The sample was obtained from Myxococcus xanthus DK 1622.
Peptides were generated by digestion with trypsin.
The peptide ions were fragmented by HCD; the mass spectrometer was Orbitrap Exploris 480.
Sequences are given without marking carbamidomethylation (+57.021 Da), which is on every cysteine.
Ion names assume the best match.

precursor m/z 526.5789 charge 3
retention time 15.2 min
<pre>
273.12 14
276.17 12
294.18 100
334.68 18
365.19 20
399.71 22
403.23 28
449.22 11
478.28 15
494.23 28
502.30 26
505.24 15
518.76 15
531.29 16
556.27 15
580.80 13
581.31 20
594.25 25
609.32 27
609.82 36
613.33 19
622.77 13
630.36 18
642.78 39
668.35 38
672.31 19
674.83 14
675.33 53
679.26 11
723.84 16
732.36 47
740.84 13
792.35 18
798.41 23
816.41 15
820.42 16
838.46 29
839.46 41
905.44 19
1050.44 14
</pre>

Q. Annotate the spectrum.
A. 294.18 is y2 +FK, 556.27 is y4 +FD, 798.41 is y7 +GGK, 399.71 is y7^2+, 622.77 is y11^2+, 672.31 is y12^2+ +V, 740.84 is y13^2+ +H, 494.23 is y13^3+, 449.22 is b4, 642.78 is b12^2+, 276.17 is y2-18

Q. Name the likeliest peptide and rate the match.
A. PHVDESDGGKFDFK (0.99)